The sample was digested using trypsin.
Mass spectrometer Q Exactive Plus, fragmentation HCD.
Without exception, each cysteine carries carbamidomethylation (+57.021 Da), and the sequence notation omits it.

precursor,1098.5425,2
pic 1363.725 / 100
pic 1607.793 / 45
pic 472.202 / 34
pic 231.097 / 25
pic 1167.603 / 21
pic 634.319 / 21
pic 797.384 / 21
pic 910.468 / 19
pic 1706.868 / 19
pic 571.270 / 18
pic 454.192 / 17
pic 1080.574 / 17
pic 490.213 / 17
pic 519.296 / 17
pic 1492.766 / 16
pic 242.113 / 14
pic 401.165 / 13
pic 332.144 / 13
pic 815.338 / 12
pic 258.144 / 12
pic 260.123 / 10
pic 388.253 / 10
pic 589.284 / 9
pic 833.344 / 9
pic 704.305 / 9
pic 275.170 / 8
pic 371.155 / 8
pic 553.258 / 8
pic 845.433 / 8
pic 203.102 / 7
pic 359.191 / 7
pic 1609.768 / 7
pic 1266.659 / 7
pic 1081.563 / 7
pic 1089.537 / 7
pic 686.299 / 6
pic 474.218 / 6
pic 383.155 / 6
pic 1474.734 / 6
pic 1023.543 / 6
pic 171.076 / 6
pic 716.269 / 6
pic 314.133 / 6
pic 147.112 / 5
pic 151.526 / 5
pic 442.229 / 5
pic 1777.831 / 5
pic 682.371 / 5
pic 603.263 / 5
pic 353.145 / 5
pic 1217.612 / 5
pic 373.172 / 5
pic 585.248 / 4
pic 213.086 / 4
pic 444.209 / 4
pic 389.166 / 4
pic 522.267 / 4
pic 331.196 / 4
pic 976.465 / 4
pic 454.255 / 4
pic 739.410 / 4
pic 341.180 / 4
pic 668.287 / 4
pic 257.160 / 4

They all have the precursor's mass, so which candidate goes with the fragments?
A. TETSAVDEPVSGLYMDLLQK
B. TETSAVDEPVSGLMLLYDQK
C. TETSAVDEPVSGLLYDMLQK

Answer: C, TETSAVDEPVSGLLYDMLQK. Matching b and y ions: 19 for A, 19 for B and 22 for C.

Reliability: almost certain
Peaks accounted for: y12 = 1363.725, y14 = 1607.793, b5-H2O = 472.202, b2 = 231.097, y10 = 1167.603, y5 = 634.319, y6 = 797.384, y7 = 910.468, y15 = 1706.868, b6-H2O = 571.270, y9 = 1080.574, b5 = 490.213, y4 = 519.296, y13 = 1492.766, TSA-H2O internal = 242.113, b4-H2O = 401.165, b3 = 332.144, b8-H2O = 815.338, y2-NH3 = 258.144, TSA internal = 260.123, y3 = 388.253, b6 = 589.284, b8 = 833.344, b7 = 704.305, y2 = 275.170, y15-NH3^2 = 845.433, a2 = 203.102, TSAV internal = 359.191, y11 = 1266.659, precursor-H2O^2 = 1089.537, b7-H2O = 686.299, y8 = 1023.543, b3-H2O = 314.133, y1 = 147.112, y12^2 = 682.371, SAVD internal = 373.172, b2-H2O = 213.086, ETSA internal = 389.166, PVSG internal = 341.180, y2-H2O = 257.160